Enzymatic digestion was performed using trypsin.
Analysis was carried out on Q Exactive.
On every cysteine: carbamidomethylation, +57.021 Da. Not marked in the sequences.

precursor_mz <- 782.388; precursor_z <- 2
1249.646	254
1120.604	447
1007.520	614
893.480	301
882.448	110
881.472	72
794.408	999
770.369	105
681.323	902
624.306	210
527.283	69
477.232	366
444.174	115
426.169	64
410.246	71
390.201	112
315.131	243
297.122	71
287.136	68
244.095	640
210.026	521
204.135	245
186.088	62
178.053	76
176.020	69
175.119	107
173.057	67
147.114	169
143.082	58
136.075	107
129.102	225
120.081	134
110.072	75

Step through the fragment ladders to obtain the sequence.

The precursor at m/z 782.388 with charge 2+ has a neutral mass of 1562.761 Da.

For the y series, read from the C-terminus and start from water plus a proton (19.018):
y1 147.114: +128.096 = K
y2 204.135: +57.021 = G
y ion 390.201: +186.066 = maybe W, or A + D, or E + G; order not shown
y ion 477.232: +87.031 = S
y ion 624.306: +147.074 = F
y ion 681.323: +57.017 = G
y ion 794.408: +113.085 = L/I
y ion 893.480: +99.072 = V
y ion 1007.520: +114.040 = N
y ion 1120.604: +113.084 = L/I
y ion 1249.646: +129.042 = E
Going from the last y ion to the whole peptide (MH+): 314.12 = maybe Q + W; order not shown

Take a proton (1.007) as the start and read the b series from the N-terminus:
b2 173.057: +172.050 = maybe D + G; order not shown
b3 244.095: +71.038 = A
b4 315.131: +71.036 = A
b5 444.174: +129.043 = E
b ion 770.369: +326.195 = a stretch that the mass alone does not identify

From these steps alone: [172.050 Da]AAELNVLGFS[186.066 Da]GK. Leu and Ile weigh the same, so both are written L.

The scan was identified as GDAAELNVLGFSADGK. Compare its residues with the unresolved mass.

172.050 Da is GD, whose residues add up to 172.048.
186.066 Da is AD, whose residues add up to 186.064.
Its calculated mass is 1562.758 Da, and the precursor gives 1562.761.

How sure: firm, 99%
Identified fragments: 147.114 [y1], 204.135 [y2], 390.201 [y4], 477.232 [y5], 624.306 [y6], 681.323 [y7], 794.408 [y8], 893.480 [y9], 1007.520 [y10], 1120.604 [y11], 1249.646 [y12], 173.057 [b2], 244.095 [b3], 315.131 [b4], 444.174 [b5], 770.369 [b8], 129.102 [y1-H2O], 297.122 [b4-H2O], 426.169 [b5-H2O], 287.136 [a4], 143.082 [int. AA], 120.081 [imm. F]